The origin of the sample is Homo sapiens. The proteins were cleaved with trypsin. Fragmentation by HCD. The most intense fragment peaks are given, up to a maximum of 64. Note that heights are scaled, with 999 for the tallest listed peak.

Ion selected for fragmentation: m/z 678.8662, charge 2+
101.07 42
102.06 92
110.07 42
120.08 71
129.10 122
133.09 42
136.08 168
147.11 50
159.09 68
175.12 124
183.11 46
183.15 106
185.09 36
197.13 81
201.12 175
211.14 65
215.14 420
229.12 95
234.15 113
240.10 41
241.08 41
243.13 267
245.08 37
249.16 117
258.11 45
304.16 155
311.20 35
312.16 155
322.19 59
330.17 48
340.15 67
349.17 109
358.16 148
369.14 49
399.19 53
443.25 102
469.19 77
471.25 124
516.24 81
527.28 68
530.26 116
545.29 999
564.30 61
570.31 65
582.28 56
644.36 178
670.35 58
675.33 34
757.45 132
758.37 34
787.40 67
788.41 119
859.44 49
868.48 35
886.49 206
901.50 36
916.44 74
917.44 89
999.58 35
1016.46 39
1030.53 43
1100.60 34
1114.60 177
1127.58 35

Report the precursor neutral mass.
The m/z less the proton mass (1.00728), all multiplied by 2, is 1355.718 Da.

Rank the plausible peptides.
IEN[Deamidated]LELVPVDSK (99%)

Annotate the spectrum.
immonium E 102.06
y1-H2O+ 129.10
y1+ 147.11
int. VP 197.13
int. N[Deamidated]L-CO 201.12
a2+ 215.14
int. N[Deamidated]L 229.12
y2+ 234.15
b2+ 243.13
int. EN[Deamidated] 245.08
int. PVD 312.16
a3+ 330.17
b3-H2O+ 340.15
y3+ 349.17
b3+ 358.16
int. PVDS 399.19
a4+ 443.25
b4+ 471.25
y5-H2O+ 527.28
y5+ 545.29
b5-H2O+ 582.28
y6+ 644.36
y7+ 757.45
y8-H2O+ 868.48
y8+ 886.49
y9+ 999.58
y10+ 1114.60